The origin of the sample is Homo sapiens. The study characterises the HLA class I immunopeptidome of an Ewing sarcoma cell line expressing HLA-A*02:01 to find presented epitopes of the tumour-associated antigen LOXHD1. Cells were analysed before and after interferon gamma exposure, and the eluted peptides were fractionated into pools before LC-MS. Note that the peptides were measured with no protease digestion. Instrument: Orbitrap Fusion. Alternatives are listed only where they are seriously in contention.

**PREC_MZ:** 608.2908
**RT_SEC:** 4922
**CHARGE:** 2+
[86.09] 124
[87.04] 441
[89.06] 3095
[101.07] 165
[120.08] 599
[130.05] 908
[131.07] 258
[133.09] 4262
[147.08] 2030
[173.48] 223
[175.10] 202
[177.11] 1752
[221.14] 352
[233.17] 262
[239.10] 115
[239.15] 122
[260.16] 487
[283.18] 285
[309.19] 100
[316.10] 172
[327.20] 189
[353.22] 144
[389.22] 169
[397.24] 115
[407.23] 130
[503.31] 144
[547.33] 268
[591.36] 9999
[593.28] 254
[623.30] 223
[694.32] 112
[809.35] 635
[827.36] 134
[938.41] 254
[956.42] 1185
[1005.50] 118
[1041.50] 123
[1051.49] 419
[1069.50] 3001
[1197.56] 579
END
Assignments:
147.08 → y1
260.16 → y2
407.23 → y3
623.30 → y5
827.36 → y7
389.22 → b3
593.28 → b5
694.32 → b6
809.35 → b7
956.42 → b8
1069.50 → b9
130.05 → y1-17
938.41 → b8-18
1005.50 → b9-64
1051.49 → b9-18
233.17 → a2
1041.50 → a9
101.07 → imm. Q
120.08 → imm. F
Likeliest peptide: FLQGM(+15.99)TDFLQ
Chance of being right: 0.99
Modifications: oxidation on M5
Molecular formula: C55H82N12O17S
Monoisotopic mass: 1214.5642 Da
Share of listed intensity explained: 33%
Backbone bonds with an ion: 6 of 9
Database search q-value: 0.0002
Protein match: Large proline-rich protein BAG6 (BAG6, P46379)
Species: Homo sapiens